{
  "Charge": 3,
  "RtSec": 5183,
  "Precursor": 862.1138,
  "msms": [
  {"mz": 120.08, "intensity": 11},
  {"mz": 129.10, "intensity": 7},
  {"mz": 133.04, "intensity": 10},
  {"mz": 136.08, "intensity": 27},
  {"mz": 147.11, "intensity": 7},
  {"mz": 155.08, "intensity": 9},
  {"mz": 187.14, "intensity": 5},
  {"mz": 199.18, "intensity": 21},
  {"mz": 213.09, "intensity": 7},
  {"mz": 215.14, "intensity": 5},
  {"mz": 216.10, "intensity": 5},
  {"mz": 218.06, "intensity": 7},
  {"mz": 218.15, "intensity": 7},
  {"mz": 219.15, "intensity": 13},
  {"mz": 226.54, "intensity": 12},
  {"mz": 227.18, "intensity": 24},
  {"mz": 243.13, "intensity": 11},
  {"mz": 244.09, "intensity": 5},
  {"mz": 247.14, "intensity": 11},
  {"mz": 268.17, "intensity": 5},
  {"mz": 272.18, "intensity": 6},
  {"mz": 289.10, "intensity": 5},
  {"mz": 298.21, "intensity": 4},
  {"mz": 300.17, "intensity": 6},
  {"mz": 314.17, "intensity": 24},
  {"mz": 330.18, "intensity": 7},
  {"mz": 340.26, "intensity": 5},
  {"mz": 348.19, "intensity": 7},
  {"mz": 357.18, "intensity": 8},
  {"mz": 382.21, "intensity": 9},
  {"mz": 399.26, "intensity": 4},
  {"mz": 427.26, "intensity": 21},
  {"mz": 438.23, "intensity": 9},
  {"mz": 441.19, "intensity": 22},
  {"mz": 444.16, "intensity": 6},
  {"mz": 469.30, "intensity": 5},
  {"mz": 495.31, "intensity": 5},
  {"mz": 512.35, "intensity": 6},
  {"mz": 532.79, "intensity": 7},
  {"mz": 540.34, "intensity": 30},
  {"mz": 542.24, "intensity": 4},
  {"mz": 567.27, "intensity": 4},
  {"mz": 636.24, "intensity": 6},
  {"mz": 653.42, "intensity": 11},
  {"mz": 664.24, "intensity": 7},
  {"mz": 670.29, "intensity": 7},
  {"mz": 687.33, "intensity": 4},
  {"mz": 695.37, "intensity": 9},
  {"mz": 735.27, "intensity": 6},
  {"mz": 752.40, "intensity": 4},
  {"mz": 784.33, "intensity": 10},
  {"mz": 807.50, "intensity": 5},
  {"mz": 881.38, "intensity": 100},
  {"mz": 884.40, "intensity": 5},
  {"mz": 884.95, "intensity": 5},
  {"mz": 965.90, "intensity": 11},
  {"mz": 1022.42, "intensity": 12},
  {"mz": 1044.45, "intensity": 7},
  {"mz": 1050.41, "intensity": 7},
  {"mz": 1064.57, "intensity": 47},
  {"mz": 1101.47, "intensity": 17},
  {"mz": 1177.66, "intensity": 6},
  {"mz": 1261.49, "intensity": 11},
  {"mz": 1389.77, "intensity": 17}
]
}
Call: VFTLNEIYTNPDIPSSYKDVIR (very likely)
Chemical formula: C118H182N28O37
Explained intensity: 22%
Backbone bonds with an ion: 6 of 21
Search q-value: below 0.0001
Species: Fervidobacterium pennivorans
Precursor neutral mass: 2583.320 Da
Cleavage: one end was not made by the enzyme
Fragment assignments: y9 (1064.57) | Y immonium (136.08) | a2 (219.15) | b2 (247.14) | F immonium (120.08) | y12 2+ (695.37) | int LNE (357.18) | b3 (348.19) | y9 2+ (532.79) | b3-H2O (330.18) | y10 (1177.66) | y13 2+ (752.40) | b6-NH3 (687.33)

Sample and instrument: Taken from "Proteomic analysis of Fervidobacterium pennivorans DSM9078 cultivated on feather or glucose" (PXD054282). Sample from Fervidobacterium pennivorans DSM 9078. Conditions of this sample: strain: DSM 9078; genome: CP003260. Proteins were digested with trypsin. Acquired on Orbitrap Exploris 480.